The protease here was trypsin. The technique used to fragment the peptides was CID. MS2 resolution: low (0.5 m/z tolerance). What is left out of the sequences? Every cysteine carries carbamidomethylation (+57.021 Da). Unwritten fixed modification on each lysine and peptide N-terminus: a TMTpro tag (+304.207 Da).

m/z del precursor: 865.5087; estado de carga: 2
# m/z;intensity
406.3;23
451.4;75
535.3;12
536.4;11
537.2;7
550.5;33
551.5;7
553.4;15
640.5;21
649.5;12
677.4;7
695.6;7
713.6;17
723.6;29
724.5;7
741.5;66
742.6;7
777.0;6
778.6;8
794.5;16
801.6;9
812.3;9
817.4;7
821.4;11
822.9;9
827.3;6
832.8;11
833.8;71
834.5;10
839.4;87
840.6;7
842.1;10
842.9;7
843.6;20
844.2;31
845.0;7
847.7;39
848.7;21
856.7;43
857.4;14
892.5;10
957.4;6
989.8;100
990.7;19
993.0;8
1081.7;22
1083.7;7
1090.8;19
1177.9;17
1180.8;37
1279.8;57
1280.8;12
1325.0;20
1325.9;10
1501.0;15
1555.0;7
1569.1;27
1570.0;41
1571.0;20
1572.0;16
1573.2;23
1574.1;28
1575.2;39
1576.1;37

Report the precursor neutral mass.
Subtract 1.00728 from the m/z and multiply the result by 2: 1729.003 Da.

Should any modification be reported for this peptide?
No modification to report.

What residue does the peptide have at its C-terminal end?
Lysine (K)

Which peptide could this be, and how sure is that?
TFSTPNEVVK
Estimated probability: 0.99

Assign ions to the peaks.
y1 451.4; y2 550.5; y3 649.5; y4 778.6; y6 989.8; y7 1090.8; y8 1177.9; y9 1325.0; b1 406.3; b2 553.4; b3 640.5; b4 741.5; b7 1081.7; b8 1180.8; b9 1279.8; y7-H2O²⁺ 537.2; b2-H2O 535.3; b4-H2O 723.6; a4 713.6; precursor-H2O²⁺ 856.7; y2+i 551.5; b4+i 742.6; y6+i 990.7; b9+i 1280.8; y9+i 1325.9

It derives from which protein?
Zinc finger and BTB domain-containing protein 2 (ZBTB2, Q8N680), residues 456 to 465.

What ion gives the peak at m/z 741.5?
The peak at m/z 741.5 belongs to b4, i.e. the first 4 residues (TFST), charge 1+.

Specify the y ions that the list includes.
y1, y2, y3, y4, y6, y7, y8 and y9.